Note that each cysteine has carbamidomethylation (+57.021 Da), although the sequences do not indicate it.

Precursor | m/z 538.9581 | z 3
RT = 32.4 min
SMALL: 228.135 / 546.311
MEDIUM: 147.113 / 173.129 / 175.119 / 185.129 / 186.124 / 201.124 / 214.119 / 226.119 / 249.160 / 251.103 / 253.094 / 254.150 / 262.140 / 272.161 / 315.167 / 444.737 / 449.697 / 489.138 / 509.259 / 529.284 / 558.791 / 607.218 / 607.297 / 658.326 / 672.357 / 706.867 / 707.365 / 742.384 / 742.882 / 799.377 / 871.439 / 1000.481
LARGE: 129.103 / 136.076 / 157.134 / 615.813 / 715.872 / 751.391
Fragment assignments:
ion	m/z
a2	157.134
internal SI-CO	173.129
y1	175.119
b2	185.129
internal NV-CO	186.124
internal SI	201.124
internal NV	214.119
internal IN	228.135
b3-H2O	254.150
b3	272.161
internal SIN	315.167
y7++	444.737
y8++	509.259
y4-NH3	529.284
y4	546.311
y9++	558.791
y10-NH3++	607.297
y10++	615.813
y5-NH3	658.326
y11++	672.357
y12-H2O++	706.867
y12-NH3++	707.365
y12++	715.872
y13-H2O++	742.384
y13-NH3++	742.882
y13++	751.391
y7-NH3	871.439
y8-NH3	1000.481
Proposed sequence: LASINVENVETNRR (0.99)
Mods: none
Chemical formula: C66H115N23O24
Calculated monoisotopic mass: 1613.8485 Da
Bonds covered: 9 of 13
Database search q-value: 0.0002
Precursor neutral mass: 1613.852 Da

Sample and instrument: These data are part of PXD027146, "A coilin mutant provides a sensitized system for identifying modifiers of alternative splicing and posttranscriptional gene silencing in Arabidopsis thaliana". Sample from Arabidopsis thaliana. The enzyme used for digestion was trypsin. Peptides were fragmented with HCD and the spectra were recorded on Q Exactive.